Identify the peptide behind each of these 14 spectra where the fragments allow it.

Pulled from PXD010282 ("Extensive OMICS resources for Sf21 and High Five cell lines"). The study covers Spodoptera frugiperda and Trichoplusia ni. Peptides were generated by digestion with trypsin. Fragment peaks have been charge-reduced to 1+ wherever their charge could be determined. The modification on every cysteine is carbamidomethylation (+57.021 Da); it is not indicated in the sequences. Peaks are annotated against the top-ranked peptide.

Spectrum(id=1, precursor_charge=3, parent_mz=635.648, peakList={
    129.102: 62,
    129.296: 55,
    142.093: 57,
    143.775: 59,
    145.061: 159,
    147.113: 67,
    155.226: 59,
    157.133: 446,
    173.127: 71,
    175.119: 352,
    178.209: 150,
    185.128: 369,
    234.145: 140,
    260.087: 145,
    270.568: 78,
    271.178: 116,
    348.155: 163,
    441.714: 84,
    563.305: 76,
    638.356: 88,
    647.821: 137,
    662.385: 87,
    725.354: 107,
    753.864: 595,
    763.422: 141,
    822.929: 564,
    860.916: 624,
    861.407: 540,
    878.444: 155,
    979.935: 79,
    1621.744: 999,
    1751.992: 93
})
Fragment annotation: y(1)-18 at 129.102 | b(2) at 145.061 | y(1) at 147.113 | y(2) at 234.145 | b(3) at 260.087 | y(5) at 563.305 | y(7) at 763.422 | y(15)(2+) at 822.929 | y(8) at 878.444
Call: SGDPERPSVTDTVETVSK isolated at M+1
Match confidence: fairly high
Monoisotopic mass: 1902.9171 Da
Matched intensity: 22%

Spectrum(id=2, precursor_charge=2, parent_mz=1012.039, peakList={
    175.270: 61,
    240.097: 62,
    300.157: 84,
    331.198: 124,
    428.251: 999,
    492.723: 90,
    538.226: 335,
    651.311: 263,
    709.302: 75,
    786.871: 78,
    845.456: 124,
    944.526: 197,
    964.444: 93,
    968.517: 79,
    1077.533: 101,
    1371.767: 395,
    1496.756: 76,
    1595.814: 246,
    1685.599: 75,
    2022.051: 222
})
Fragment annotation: y(3) at 331.198 | y(4) at 428.251 | b(5) at 538.226 | b(6) at 651.311 | b(9) at 964.444 | b(10) at 1077.533 | y(13) at 1371.767
Call: IDGHDLPSELPAHLVPPSK isolated at M+1
Match confidence: fairly high
Monoisotopic mass: 2021.0582 Da
Matched intensity: 61%

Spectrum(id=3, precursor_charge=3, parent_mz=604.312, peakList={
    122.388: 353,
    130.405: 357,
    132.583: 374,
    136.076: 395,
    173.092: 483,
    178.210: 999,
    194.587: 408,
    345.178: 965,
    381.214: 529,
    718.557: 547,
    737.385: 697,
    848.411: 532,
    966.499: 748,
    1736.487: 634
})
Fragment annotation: b(2) at 173.092 | y(3) at 381.214 | y(6) at 737.385 | y(7)-17 at 848.411 | y(8) at 966.499
Call: ATEAAISSLTQNLEFSK isolated at M+1
Match confidence: fairly high
Monoisotopic mass: 1808.9156 Da
Matched intensity: 37%

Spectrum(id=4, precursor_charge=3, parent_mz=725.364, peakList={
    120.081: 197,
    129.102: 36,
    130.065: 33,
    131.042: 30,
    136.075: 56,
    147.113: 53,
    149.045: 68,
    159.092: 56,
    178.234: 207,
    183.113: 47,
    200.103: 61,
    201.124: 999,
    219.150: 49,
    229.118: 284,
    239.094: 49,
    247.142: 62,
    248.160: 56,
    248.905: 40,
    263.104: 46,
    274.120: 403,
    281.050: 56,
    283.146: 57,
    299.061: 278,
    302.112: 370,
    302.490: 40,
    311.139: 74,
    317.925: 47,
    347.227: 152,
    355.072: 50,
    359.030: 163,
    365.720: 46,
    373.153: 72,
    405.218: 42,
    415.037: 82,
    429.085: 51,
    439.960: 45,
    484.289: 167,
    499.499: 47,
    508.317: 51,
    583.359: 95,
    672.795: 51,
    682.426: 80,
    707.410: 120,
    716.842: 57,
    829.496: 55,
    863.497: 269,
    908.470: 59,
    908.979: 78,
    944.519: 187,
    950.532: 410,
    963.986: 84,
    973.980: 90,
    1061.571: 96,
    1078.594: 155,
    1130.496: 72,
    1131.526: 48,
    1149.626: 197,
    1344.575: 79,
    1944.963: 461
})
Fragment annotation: F immonium at 120.081 | y(1)-18 at 129.102 | y(1) at 147.113 | a(2) at 201.124 | int(FV-28) at 219.150 | b(2) at 229.118 | int(FV) at 247.142 | int(DF) at 263.104 | y(3) at 347.227 | y(4) at 484.289 | y(5) at 583.359 | b(12)(2+) at 672.795 | y(6) at 682.426 | y(7) at 829.496 | y(16)(2+) at 908.470 | y(16)(2+) M+1 at 908.979 | y(8) at 944.519 | y(17)-18(2+) at 963.986 | b(10) at 1130.496 | y(17) at 1944.963
Call: DLEDALRN(deam)DSVDFVVHSLK isolated at M+1
Match confidence: fairly high
Monoisotopic mass: 2172.0699 Da
Matched intensity: 44%

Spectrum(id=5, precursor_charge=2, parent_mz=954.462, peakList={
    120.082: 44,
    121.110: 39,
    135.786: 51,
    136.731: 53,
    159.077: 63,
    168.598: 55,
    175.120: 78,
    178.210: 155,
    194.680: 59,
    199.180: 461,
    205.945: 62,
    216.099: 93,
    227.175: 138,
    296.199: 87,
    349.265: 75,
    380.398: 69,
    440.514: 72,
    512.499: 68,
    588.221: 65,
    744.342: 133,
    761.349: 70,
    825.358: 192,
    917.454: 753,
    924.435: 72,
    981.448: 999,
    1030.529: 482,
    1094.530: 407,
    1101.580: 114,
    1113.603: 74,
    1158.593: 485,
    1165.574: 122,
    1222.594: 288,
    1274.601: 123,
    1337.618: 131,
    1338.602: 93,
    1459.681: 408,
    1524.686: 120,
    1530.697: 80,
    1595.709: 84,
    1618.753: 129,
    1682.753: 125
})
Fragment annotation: int(SA) at 159.077 | y(1) at 175.120 | a(2) at 199.180 | int(SAG) at 216.099 | b(2) at 227.175 | b(3)-18 at 296.199 | y(6) at 825.358 | y(8)-64 at 917.454 | y(7) at 924.435 | y(8) at 981.448 | y(9)-64 at 1030.529 | y(9) at 1094.530 | y(11)-64 at 1158.593 | y(10) at 1165.574 | y(11) at 1222.594 | y(12) at 1337.618 | y(14)-64 at 1459.681
Call: LISAGEDGALGVW(diox)EM(ox)GVR
Match confidence: fairly high
Monoisotopic mass: 1906.9095 Da
Matched intensity: 72%

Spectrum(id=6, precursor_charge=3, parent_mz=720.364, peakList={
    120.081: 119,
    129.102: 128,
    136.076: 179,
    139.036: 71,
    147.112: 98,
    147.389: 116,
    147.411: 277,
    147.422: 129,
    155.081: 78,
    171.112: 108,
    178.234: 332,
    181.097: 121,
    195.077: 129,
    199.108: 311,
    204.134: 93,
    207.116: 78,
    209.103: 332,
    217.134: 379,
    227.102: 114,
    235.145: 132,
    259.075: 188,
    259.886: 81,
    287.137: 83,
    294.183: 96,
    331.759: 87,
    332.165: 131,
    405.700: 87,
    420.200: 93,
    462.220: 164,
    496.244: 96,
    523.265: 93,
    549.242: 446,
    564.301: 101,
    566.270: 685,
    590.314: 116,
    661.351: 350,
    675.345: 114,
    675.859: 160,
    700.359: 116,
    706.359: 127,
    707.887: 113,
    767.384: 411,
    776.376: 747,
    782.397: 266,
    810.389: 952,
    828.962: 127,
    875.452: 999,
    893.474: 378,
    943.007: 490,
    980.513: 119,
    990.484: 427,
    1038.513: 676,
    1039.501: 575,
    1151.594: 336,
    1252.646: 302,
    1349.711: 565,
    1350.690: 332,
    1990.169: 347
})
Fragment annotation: F immonium at 120.081 | y(1)-18 at 129.102 | Y immonium at 136.076 | y(1) at 147.112 | int(PT-28) at 171.112 | int(PT-18) at 181.097 | int(PT) at 199.108 | y(2) at 204.134 | int(EP) at 227.102 | b(6)(2+) at 332.165 | b(7)(2+) at 405.700 | b(4)-17 at 420.200 | y(4) at 462.220 | b(9)-17(2+) at 496.244 | b(5)-17 at 549.242 | b(5) at 566.270 | y(5) at 590.314 | y(6) at 661.351 | y(12)(2+) at 675.345 | y(7) at 776.376 | a(7) at 782.397 | b(7) at 810.389 | y(8) at 875.452 | b(9)-18 at 990.484 | y(9) at 1038.513 | y(10) at 1151.594 | y(11) at 1252.646 | y(12) at 1349.711
Call: (carb)-HAGKEPFPTIYVDAKEEGK
Match confidence: low
Not ruled out: HAGK(carb)EPFPTIYVDAKEEGK (low)
The peaks do not settle the modification site.

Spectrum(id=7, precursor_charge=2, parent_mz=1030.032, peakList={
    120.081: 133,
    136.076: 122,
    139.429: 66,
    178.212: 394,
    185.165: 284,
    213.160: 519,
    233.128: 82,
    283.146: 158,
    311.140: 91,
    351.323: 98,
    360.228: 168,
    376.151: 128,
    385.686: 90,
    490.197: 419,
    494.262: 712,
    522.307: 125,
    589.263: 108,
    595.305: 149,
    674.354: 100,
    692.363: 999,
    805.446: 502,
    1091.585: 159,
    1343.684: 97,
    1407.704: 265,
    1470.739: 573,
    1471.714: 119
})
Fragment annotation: F immonium at 120.081 | Y immonium at 136.076 | a(2) at 185.165 | b(2) at 213.160 | int(FY-28) at 283.146 | int(FY) at 311.140 | b(3) at 360.228 | y(4) at 494.262 | y(5) at 595.305 | y(6)-18 at 674.354 | y(6) at 692.363 | y(7) at 805.446 | y(13) at 1407.704
Call: VLFYQGDESTILPTPSYK isolated at M+1
Match confidence: fairly high
Monoisotopic mass: 2057.0357 Da
Matched intensity: 63%

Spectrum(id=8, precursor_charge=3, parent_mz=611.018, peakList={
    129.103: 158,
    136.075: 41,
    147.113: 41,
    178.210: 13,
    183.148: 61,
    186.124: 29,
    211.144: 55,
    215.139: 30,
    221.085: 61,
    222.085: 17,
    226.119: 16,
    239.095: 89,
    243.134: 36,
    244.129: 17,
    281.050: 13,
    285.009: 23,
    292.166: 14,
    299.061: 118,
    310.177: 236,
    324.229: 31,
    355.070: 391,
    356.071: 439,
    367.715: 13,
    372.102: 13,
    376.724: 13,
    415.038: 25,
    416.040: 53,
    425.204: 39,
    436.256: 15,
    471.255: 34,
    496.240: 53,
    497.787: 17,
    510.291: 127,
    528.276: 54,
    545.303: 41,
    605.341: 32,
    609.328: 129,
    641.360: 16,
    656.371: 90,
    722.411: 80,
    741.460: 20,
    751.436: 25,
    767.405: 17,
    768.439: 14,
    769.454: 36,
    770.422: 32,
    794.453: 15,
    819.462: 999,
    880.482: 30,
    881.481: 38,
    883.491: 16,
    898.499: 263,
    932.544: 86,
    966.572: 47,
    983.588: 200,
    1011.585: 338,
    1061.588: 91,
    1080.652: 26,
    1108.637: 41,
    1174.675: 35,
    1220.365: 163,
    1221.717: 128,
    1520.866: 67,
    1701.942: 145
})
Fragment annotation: y(1)-18 at 129.103 | Y immonium at 136.075 | y(1) at 147.113 | int(IP-28) at 183.148 | int(GK) at 186.124 | int(IP) at 211.144 | int(LE-28) at 215.139 | b(2)-18 at 226.119 | int(LE) at 243.134 | b(2) at 244.129 | y(2)-18 at 292.166 | y(2) at 310.177 | int(IPL) at 324.229 | b(8)-17(2+) at 376.724 | y(3) at 425.204 | b(5) at 471.255 | y(4) at 496.240 | b(10)-17(2+) at 497.787 | int(PLLAD) at 510.291 | b(6) at 528.276 | y(5) at 609.328 | b(7) at 656.371 | y(6) at 722.411 | a(8) at 741.460 | b(8) at 769.454 | y(7) at 819.462 | b(9)-18 at 880.482 | b(9)-17 at 881.481 | b(9) at 898.499 | y(8) at 932.544 | a(10) at 983.588 | b(10) at 1011.585 | y(9) at 1061.588 | b(11) at 1108.637 | y(10) at 1174.675 | b(12) at 1221.717 | b(15) at 1520.866 | y(16) at 1701.942
Call: KDGGLGKLEIPLLADYK isolated at M+1
Match confidence: high
Monoisotopic mass: 1829.0299 Da
Matched intensity: 69%

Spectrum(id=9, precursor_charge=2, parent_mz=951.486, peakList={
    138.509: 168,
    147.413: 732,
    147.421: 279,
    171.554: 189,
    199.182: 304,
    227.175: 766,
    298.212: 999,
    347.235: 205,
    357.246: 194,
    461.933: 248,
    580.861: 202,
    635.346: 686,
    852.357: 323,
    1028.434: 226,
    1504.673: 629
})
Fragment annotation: a(2) at 199.182 | b(2) at 227.175 | b(3) at 298.212 | y(5) at 635.346 | y(13) at 1504.673
Call: LLAVTSGDDEKHPYLDK isolated at M+1
Match confidence: fairly high
Monoisotopic mass: 1899.9578 Da
Matched intensity: 55%

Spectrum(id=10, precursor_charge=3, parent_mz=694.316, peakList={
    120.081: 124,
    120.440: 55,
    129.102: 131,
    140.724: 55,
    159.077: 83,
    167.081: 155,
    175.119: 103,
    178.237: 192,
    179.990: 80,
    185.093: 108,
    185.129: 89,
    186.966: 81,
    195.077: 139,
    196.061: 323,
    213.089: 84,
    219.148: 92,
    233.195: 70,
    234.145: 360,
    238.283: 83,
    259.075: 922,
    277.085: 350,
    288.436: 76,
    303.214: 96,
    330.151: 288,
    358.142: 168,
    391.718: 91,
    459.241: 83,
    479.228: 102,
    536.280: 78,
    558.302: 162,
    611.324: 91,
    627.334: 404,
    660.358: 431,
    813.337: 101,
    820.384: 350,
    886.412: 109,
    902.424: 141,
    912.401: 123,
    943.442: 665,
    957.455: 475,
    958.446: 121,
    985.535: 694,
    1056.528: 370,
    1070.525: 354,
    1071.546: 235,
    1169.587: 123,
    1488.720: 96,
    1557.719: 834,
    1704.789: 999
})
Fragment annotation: F immonium at 120.081 | y(1)-18 at 129.102 | int(PS-18) at 167.081 | int(PS) at 185.093 | b(2)-64 at 213.089 | y(2) at 234.145 | b(2)-18 at 259.075 | b(2) at 277.085 | b(3)-18 at 358.142 | y(4)-17 at 459.241 | y(8)(2+) at 479.228 | y(6) at 660.358 | y(7) at 820.384 | y(16)(2+) at 902.424 | y(8) at 957.455 | y(9) at 1070.525 | y(10) at 1169.587 | y(14) at 1557.719 | y(15) at 1704.789
Call: EM(ox)VFGNCGVLHCPSLESK isolated at M+1
Match confidence: high
Monoisotopic mass: 2078.9224 Da
Matched intensity: 55%

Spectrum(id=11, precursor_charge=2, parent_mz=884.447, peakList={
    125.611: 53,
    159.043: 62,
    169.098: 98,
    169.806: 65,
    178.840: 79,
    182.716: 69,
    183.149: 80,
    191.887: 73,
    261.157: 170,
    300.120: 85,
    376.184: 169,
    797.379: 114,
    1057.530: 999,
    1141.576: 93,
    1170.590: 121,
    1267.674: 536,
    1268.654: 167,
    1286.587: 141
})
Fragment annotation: int(PA) at 169.098 | y(2) at 261.157 | y(3) at 376.184 | y(9) at 1057.530 | y(11) at 1267.674
Call: TGSSPAPLPSQQQIN(deam)NK
Match confidence: fairly high
Monoisotopic mass: 1766.8799 Da
Matched intensity: 62%

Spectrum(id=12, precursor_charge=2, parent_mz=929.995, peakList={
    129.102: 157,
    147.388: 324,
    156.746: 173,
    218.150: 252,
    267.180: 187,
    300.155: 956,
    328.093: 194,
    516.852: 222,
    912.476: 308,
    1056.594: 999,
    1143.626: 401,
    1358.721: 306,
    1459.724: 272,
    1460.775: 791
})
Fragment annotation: y(1)-18 at 129.102 | y(2) at 218.150 | b(3) at 300.155 | y(9) at 1056.594 | y(10) at 1143.626 | y(12) at 1358.721
Call: EGIVTSQSPIEKEEIAK isolated at M+1
Match confidence: fairly high
Monoisotopic mass: 1856.9731 Da
Matched intensity: 55%

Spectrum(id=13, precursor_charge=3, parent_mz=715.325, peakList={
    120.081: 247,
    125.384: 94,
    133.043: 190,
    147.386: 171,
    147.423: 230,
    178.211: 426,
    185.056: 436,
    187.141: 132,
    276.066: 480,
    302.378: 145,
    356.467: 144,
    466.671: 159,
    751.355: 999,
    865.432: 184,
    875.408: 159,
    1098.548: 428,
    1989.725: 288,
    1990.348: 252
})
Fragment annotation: F immonium at 120.081 | a(1) at 133.043 | b(2) at 276.066 | b(8)(2+) at 466.671 | y(7) at 751.355 | y(16)-17(2+) at 875.408 | y(10) at 1098.548
Call: CDTDTTHTISFINNSTTSK isolated at M+1
Match confidence: low

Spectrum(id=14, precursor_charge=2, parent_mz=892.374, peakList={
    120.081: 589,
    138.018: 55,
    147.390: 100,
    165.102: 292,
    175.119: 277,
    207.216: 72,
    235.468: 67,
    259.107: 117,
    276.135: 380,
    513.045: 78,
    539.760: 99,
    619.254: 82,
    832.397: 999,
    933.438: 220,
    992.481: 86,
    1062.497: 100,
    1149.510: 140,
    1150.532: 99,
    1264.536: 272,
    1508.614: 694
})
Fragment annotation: F immonium at 120.081 | y(1) at 175.119 | b(2)-17 at 259.107 | b(2) at 276.135 | y(4)-17 at 619.254 | y(6) at 832.397 | y(7) at 933.438 | y(8) at 1062.497 | y(9) at 1149.510 | y(10) at 1264.536 | y(12) at 1508.614
Call: FQEDDSETPVW(diox)QDR
Match confidence: fairly high
Monoisotopic mass: 1782.7333 Da
Matched intensity: 80%